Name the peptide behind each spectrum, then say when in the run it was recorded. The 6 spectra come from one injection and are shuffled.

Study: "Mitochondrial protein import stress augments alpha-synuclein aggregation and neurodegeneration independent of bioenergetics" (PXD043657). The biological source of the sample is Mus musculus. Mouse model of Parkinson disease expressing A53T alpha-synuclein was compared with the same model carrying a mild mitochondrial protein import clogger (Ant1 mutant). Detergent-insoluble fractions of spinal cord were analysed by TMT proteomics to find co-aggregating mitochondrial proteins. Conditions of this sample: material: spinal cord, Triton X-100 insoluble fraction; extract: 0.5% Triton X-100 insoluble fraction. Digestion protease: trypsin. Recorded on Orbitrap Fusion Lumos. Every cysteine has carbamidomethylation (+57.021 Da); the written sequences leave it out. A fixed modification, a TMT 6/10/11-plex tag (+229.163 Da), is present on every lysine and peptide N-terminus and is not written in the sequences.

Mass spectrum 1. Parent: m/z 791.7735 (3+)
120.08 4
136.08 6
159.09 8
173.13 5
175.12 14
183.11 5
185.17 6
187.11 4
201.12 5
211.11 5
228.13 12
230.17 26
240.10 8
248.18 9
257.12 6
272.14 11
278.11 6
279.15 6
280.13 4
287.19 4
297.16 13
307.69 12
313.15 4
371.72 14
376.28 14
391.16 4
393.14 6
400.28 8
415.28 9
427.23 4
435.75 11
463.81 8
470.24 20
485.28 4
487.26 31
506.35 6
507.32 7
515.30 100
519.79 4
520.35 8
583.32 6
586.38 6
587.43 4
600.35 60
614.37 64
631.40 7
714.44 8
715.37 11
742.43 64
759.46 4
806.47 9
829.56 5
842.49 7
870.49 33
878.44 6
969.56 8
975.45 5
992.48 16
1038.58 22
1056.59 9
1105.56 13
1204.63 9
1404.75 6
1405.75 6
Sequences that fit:
1. GIDVQQVSLVINYDLPTNR: very strong
Annotated peaks:
515.30	b3+
614.37	b4+
742.43	b5+
600.35	y5+
870.49	b6+
487.26	y4+
230.17	tag ion
1038.58	b8-H2O+
470.24	y4-NH3+
992.48	y8+
175.12	y1+
1105.56	y9+
228.13	int VQ
715.37	y6+
272.14	y2-NH3+
1056.59	b8+
1204.63	y10+
969.56	b7+
400.28	b2+
714.44	a5+
842.49	a6+
1405.75	y12+ isotope
278.11	int NY
393.14	int NYD
586.38	a4+
1404.75	y12+
257.12	int QQ
878.44	y7+
136.08	immonium Y
583.32	y5-NH3+
183.11	int SL-H2O
975.45	y8-NH3+
201.12	int SL
173.13	int SL-CO
187.11	int VS
287.19	b1+
313.15	int PTN
Eluted at 115.1 min

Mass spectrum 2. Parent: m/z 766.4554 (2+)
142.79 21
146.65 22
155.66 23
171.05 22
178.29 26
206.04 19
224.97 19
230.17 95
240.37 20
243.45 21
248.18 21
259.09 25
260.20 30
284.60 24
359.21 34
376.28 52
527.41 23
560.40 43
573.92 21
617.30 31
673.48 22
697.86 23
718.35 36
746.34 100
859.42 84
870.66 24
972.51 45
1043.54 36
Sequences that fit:
1. EEEELIALK: very strong
Annotated peaks:
746.34	b4+
230.17	tag ion
859.42	b5+
376.28	y1+
972.51	b6+
560.40	y3+
1043.54	b7+
718.35	a4+
359.21	b1+
617.30	b3+
259.09	int EE
673.48	y4+
Eluted at 98.3 min

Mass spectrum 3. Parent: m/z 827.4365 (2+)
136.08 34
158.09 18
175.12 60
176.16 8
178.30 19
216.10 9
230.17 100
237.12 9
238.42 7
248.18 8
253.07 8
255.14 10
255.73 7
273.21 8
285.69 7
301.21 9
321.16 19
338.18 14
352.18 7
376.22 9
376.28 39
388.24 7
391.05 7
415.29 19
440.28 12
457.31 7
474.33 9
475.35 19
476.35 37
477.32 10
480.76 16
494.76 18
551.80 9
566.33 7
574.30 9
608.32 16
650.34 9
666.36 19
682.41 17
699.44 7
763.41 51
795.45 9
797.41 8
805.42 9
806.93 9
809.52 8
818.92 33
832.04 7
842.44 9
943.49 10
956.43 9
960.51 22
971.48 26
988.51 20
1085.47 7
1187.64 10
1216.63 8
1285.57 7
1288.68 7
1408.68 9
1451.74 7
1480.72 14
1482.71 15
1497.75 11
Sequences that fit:
1. ARLECEINTYR: very strong
Annotated peaks:
230.17	tag ion
175.12	y1+
136.08	immonium Y
818.92	precursor-NH3++
971.48	b6-NH3+
960.51	a6+
988.51	b6+
321.16	y2-NH3+
666.36	y5+
158.09	y1-NH3+
494.76	b6++
682.41	b4-NH3+
608.32	b8++
338.18	y2+
440.28	b2-NH3+
301.21	b1+
842.44	b5-NH3+
273.21	a1+
699.44	b4+
457.31	b2+
Eluted at 60.9 min

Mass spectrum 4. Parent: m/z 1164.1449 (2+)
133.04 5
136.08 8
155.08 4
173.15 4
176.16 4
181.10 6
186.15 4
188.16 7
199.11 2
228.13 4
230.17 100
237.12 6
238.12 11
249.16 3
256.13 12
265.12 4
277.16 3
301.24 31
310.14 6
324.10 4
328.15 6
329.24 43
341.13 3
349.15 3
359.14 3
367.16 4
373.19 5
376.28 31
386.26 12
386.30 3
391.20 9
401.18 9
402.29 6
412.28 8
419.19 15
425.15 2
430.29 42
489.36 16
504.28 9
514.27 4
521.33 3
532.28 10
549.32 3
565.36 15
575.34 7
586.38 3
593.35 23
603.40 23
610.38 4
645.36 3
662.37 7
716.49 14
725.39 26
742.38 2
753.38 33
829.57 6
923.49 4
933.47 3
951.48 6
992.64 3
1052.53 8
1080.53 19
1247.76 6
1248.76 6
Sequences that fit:
1. VTYCPTEPGTYIINIK: very strong
Annotated peaks:
230.17	tag ion
329.24	b1+
430.29	b2+
753.38	b4+
376.28	y1+
301.24	a1+
725.39	a4+
603.40	y3+
593.35	b3+
1080.53	b7+
489.36	y2+
565.36	a3+
419.19	int PGTY
716.49	y4+
256.13	int PGT
238.12	int PGT-H2O
532.28	int PGTYI
504.28	int YIIN
1052.53	a7+
412.28	b2-H2O+
136.08	immonium Y
575.34	b3-H2O+
829.57	y5+
181.10	int PT-H2O
402.29	a2+
310.14	int PTE-H2O
1248.76	y9+ isotope
951.48	b6+
237.12	int TY-CO
1247.76	y9+
328.15	int PTE
133.04	immonium C(cam)
155.08	int PG
923.49	a6+
265.12	int TY
324.10	int YC
228.13	int IN
645.36	int PGTYII
341.13	int CPT-H2O
992.64	y6+
359.14	int CPT
277.16	int YI
586.38	y3-NH3+
933.47	b6-H2O+
249.16	int YI-CO
425.15	int TYC
199.11	int PT
Eluted at 109.3 min

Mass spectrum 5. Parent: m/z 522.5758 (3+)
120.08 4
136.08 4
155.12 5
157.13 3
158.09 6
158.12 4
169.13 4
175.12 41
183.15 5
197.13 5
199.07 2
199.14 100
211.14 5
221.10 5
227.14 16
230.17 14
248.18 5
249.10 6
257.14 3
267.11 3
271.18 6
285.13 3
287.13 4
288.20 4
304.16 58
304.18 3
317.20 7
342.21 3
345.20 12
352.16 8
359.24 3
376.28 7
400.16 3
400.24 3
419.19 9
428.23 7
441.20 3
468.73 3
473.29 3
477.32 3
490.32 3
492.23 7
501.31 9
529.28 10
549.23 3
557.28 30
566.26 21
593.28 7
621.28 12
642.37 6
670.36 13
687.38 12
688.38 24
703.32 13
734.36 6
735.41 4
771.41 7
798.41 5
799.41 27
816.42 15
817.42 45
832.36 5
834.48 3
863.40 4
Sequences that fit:
1. DM(ox)ELEHFDER: very strong
Annotated peaks:
304.16	y2+
175.12	y1+
557.28	b3-CH4SO+
799.41	b5-CH4SO+
566.26	y4+
230.17	tag ion
703.32	y5+
670.36	b4-CH4SO+
621.28	b3+
345.20	b1+
419.19	y3+
352.16	y5++
492.23	b2+
317.20	a1+
593.28	a3+
428.23	b2-CH4SO+
158.09	y1-NH3+
734.36	b4+
832.36	y6+
120.08	immonium F
863.40	b5+
287.13	y2-NH3+
400.16	int HFD
549.23	y4-NH3+
Eluted at 57.7 min

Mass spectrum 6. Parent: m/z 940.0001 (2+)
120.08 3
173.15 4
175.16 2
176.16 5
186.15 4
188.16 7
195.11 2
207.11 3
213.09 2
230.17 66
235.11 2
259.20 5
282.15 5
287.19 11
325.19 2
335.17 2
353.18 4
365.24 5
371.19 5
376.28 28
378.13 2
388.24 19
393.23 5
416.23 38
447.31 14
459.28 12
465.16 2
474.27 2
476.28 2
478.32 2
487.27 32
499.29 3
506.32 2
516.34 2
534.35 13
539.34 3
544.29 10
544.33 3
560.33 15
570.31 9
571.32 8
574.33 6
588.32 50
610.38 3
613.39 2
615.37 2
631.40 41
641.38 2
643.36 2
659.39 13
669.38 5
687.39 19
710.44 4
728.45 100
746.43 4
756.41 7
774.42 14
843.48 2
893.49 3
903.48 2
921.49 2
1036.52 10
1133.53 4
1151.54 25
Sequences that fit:
1. GEATVSFDDPPSAK: very strong
Annotated peaks:
728.45	y5+
230.17	tag ion
588.32	b4+
631.40	y4+
416.23	b2+
487.27	b3+
376.28	y1+
1151.54	b9+
687.39	b5+
388.24	a2+
560.33	a4+
447.31	y2+
774.42	b6+
534.35	y3+
659.39	a5+
459.28	a3+
287.19	b1+
1036.52	b8+
570.31	b4-H2O+
756.41	b6-H2O+
669.38	b5-H2O+
259.20	a1+
282.15	int PPS
710.44	y5-H2O+
353.18	int PPSA
1133.53	b9-H2O+
746.43	a6+
120.08	immonium F
893.49	a7+
207.11	int SF-CO
516.34	y3-H2O+
903.48	b7-H2O+
195.11	int PP
235.11	int SF
613.39	y4-H2O+
921.49	b7+
843.48	y6+
378.13	int FDD
213.09	int DP
465.16	int SFDD
Eluted at 79.2 min